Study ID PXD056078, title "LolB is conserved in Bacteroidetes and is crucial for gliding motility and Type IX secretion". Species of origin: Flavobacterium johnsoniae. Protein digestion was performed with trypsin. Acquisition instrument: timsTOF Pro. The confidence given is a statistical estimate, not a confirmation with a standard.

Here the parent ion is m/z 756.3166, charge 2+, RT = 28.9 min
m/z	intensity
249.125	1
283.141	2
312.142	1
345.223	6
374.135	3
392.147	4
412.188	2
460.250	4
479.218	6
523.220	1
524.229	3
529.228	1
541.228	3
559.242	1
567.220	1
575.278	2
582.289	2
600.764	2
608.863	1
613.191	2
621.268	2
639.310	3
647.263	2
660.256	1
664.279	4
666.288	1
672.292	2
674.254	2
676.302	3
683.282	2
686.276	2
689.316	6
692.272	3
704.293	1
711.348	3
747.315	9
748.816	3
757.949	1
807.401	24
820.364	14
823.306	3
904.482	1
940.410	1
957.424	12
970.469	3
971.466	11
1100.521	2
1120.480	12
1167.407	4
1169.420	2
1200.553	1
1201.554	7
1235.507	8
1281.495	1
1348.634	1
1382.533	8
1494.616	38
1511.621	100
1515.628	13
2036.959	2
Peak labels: [(345.223, "y3+ +LGR"), (460.250, "y4+ +D"), (575.278, "y5+ +D"), (689.316, "y6+ +N"), (820.364, "y7+ +M"), (957.424, "y8+ +H"), (479.218, "y8++"), (1120.480, "y9+ +Y"), (1235.507, "y10+ +D"), (392.147, "b3+ +EFD"), (692.272, "b5+ +YH"), (823.306, "b6+ +M"), (1167.407, "b9+ +NDD"), (672.292, "y6-NH3+"), (940.410, "y8-NH3+"), (683.282, "y11-NH3++"), (374.135, "b3-H2O+"), (674.254, "b5-H2O+"), (660.256, "b11-H2O++"), (249.125, "a2+"), (747.315, "precursor-H2O++"), (1511.621, "precursor+")]
Leading candidate: EFDYHMNDDLGR (confidence 0.99)
Modifications: none
Chemical formula: C64H90N18O23S
Monoisotopic mass: 1510.6147 Da
Explained intensity: 56%
Backbone bonds with an ion: 8 of 11
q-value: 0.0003
Residues whose order the peaks leave open: E1-F2, L10-R12